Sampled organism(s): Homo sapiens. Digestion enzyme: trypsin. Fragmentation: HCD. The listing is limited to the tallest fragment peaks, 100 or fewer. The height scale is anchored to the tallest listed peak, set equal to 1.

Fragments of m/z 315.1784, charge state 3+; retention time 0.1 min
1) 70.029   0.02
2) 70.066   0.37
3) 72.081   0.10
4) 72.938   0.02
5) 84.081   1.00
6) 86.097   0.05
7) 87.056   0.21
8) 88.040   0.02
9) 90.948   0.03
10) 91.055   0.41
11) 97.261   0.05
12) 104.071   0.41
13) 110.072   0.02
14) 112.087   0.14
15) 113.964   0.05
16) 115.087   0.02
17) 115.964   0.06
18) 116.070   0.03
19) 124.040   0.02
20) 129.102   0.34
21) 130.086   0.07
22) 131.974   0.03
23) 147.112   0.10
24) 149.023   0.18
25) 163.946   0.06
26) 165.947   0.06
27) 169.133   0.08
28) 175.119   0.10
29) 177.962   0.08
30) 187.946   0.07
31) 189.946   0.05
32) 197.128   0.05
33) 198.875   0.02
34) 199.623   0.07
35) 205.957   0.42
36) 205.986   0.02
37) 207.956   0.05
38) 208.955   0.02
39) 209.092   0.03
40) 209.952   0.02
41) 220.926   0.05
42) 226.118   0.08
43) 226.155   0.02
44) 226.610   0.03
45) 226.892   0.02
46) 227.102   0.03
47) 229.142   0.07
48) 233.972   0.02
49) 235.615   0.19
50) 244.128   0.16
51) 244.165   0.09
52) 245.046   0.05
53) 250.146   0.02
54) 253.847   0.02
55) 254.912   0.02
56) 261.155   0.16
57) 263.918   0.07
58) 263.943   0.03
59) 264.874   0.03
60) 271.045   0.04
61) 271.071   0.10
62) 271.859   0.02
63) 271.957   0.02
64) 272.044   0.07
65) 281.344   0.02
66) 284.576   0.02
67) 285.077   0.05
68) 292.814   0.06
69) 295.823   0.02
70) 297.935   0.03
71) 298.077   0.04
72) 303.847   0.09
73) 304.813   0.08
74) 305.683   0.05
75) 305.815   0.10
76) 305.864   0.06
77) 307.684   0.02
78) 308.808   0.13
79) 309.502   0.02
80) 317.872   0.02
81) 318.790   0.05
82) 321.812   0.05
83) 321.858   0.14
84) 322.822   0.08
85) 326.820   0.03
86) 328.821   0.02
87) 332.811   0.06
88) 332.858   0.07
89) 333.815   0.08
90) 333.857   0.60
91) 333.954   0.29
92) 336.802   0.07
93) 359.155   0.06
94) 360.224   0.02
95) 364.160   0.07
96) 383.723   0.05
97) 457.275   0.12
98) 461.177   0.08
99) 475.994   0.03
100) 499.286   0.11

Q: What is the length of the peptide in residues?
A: Residues: 8.

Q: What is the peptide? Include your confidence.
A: KDKDPVNK
Probability: 98%

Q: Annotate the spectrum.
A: 70.066 -> Imm-P; 72.081 -> Imm-V; 84.081 -> Imm-K-17; 87.056 -> Imm-N; 88.040 -> Imm-D; 129.102 -> y1-18; 130.086 -> y1-17; 147.112 -> y1; 226.118 -> b2-18; 227.102 -> b2-17; 229.142 -> y4^2; 235.615 -> b4-17^2; 244.128 -> b2; 261.155 -> y2; 309.502 -> precursor-17^3; 360.224 -> y3; 457.275 -> y4

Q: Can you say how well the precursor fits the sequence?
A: That is an error of -0.1 ppm, since the calculated m/z is 315.1784.

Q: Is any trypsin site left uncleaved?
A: 2 found, after K1 and K3.

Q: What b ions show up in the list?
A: b2.

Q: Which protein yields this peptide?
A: Small ribosomal subunit protein eS25 (RPS25, P62851), residues 18 to 25.